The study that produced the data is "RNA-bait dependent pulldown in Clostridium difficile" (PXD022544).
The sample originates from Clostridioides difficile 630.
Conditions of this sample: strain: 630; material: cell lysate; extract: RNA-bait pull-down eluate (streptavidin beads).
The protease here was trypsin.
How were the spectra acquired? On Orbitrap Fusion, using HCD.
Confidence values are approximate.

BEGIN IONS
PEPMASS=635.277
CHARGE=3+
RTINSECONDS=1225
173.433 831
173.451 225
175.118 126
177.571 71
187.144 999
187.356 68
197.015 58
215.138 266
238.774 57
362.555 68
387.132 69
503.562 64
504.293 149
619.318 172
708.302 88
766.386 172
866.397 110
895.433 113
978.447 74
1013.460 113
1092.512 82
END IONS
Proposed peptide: TLEQM[Oxidation]ENM[Oxidation]EFDNSKR
Confidence in the match: high, 90%
PTMs: oxidation on M5 and oxidation on M8; Calculated mass: 1902.8088 Da; Share of listed intensity explained: 52%; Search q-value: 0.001; Protein: 4-hydroxy-3-methylbut-2-enyl diphosphate reductase (ispH, Q187C6); Position in protein: 143-157
Fragment matches:
187.14  a_2
215.14  b_2
619.32  y_5
766.39  y_6
504.29  y_4
175.12  y_1
895.43  y_7
1092.51  y_9-CH4SO